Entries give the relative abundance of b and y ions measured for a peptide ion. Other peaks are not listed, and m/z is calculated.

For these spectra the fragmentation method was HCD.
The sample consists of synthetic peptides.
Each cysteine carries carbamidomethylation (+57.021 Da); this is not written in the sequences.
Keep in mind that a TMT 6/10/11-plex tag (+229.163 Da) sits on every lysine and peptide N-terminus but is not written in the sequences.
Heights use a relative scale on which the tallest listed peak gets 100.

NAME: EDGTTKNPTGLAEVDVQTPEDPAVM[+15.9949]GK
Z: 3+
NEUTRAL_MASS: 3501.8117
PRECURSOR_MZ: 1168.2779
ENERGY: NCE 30
# Ion m/z,rel_int %,annotation
424.249,8,y6 2+
433.297,12,y2
474.240,19,b2
580.333,12,y3
594.810,15,y9 2+
602.832,8,b7 2+
645.334,8,y10 2+
679.401,4,y4
701.883,12,b9 2+
730.393,8,b10 2+
786.935,15,b11 2+
822.454,19,b12 2+
847.491,62,y6
886.975,42,b13 2+
936.509,35,b14 2+
962.518,8,y7
994.023,100,b15 2+
1043.557,54,b16 2+
1107.586,77,b17 2+
1150.088,4,y20 2+
1158.110,73,b18 2+
1188.613,65,y9
1204.657,15,b7
1271.158,8,b20 2+
1289.661,23,y10
1328.671,46,b21 2+
1417.719,12,y11
1516.788,8,y12
1631.815,8,y13

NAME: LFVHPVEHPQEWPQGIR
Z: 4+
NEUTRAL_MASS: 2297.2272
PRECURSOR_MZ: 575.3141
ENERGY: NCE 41
# Ion m/z,rel_int %,annotation
175.119,21,y1
285.672,10,y5 2+
288.203,2,y2
343.254,38,b1
345.224,13,y3
363.729,32,b4 2+
412.255,5,b5 2+
461.789,14,b6 2+
471.933,3,b10 3+
473.283,14,y4
490.323,92,b2
514.947,2,b11 3+
526.311,29,b7 2+
555.788,5,y9 2+
570.336,92,y5
589.391,100,b3
594.840,16,b8 2+
643.366,2,b9 2+
707.396,3,b10 2+
726.450,44,b4
756.415,27,y6
771.917,2,b11 2+
786.900,2,y13 2+
885.458,22,y7
922.571,3,b6
1013.516,8,y8
1051.614,6,b7
1110.569,21,y9

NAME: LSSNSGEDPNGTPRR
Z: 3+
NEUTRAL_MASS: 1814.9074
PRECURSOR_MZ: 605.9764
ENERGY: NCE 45
# Ion m/z,rel_int %,annotation
175.119,97,y1
214.640,5,y3 2+
265.164,2,y4 2+
293.675,8,y5 2+
343.254,44,b1
350.696,24,y6 2+
399.222,100,y7 2+
428.273,13,y3
430.286,30,b2
456.736,3,y8 2+
517.318,32,b3
586.342,15,y5
631.361,42,b4
700.385,20,y6
718.393,16,b5
775.415,30,b6
797.438,15,y7
904.457,12,b7
1019.484,33,b8

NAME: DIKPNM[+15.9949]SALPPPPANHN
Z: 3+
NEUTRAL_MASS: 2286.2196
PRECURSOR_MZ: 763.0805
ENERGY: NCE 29
# Ion m/z,rel_int %,annotation
133.061,8,y1
270.120,26,y2
325.156,3,y6 2+
345.197,13,b1
373.683,6,y7 2+
384.163,7,y3
408.273,10,b3 2+
422.209,9,y8 2+
455.200,2,y4
458.281,3,b2
513.821,5,b5 2+
552.253,8,y5
587.339,6,b6 2+
630.855,12,b7 2+
649.305,20,y6
666.373,52,b8 2+
722.915,100,b9 2+
746.358,17,y7
771.442,17,b10 2+
815.539,7,b3
819.968,3,b11 2+
843.411,31,y8
915.480,1,y15 2+
952.539,1,b14 2+
956.495,2,y9
1009.561,2,b15 2+
1331.739,3,b8
1444.823,9,b9

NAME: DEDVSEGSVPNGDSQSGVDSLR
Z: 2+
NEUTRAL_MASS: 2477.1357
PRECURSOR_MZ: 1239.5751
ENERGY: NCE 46
# Ion m/z,rel_int %,annotation
175.119,42,y1
288.203,5,y2
345.197,39,b1
375.235,52,y3
474.240,20,b2
490.262,3,y4
589.267,100,b3
646.352,3,y6
688.335,13,b4
733.384,3,y7
775.367,9,b5
904.410,6,b6
948.474,10,y9
961.431,8,b7
1048.463,5,b8
1331.619,1,y13

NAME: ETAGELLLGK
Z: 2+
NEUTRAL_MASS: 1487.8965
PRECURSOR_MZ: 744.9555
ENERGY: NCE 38
# Ion m/z,rel_int %,annotation
359.213,77,b1
376.276,35,y1
433.297,100,y2
460.260,44,b2
531.298,28,b3
546.381,67,y3
588.319,19,b4
659.465,41,y4
717.362,79,b5
772.549,27,y5
830.446,56,b6
901.592,6,y6
943.530,46,b7
958.613,20,y7
1029.651,11,y8
1056.614,21,b8
1113.635,5,b9
1130.698,17,y9

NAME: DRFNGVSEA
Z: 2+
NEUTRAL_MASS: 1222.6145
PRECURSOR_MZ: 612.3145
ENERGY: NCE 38
# Ion m/z,rel_int %,annotation
219.098,6,y2
306.130,18,y3
345.197,32,b1
381.708,23,b4 2+
410.219,50,b5 2+
459.753,42,b6 2+
501.298,8,b2
503.269,66,b7 2+
567.791,100,b8 2+
648.367,4,b3
762.410,4,b4
819.431,18,b5
879.432,19,y8
918.500,16,b6
1005.531,7,b7

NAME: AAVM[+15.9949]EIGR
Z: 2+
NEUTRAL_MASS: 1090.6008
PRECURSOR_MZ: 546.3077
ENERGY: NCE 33
# Ion m/z,rel_int %,annotation
175.119,78,y1
232.140,11,y2
301.207,36,b1
345.224,100,y3
372.244,23,b2
474.267,7,y4
618.348,17,b4
720.371,10,y6
747.391,58,b5
791.408,12,y7
860.475,16,b6
917.496,21,b7

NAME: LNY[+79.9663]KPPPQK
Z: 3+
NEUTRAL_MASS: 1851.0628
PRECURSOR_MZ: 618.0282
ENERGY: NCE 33
# Ion m/z,rel_int %,annotation
301.197,4,y3 2+
343.254,20,b1
349.724,18,y4 2+
376.276,15,y1
398.250,39,y5 2+
457.297,6,b2
504.334,5,y2
529.296,100,b4 2+
576.879,8,y6 2+
577.822,41,b5 2+
601.387,42,y3
626.349,9,b6 2+
698.440,34,y4
700.327,3,b3
738.904,9,b8 2+
755.415,17,y8 2+
795.493,43,y5
1057.585,8,b4

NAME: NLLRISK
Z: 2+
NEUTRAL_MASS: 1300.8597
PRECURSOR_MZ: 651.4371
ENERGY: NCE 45
# Ion m/z,rel_int %,annotation
344.213,100,b1
363.745,6,b4 2+
366.750,2,y4 2+
376.276,25,y1
457.297,88,b2
463.308,38,y2
463.803,2,b6 2+
479.834,5,y6 2+
570.381,51,b3
576.392,32,y3
726.482,23,b4
732.493,4,y4
839.566,4,b5
845.577,4,y5
926.598,9,b6
958.661,4,y6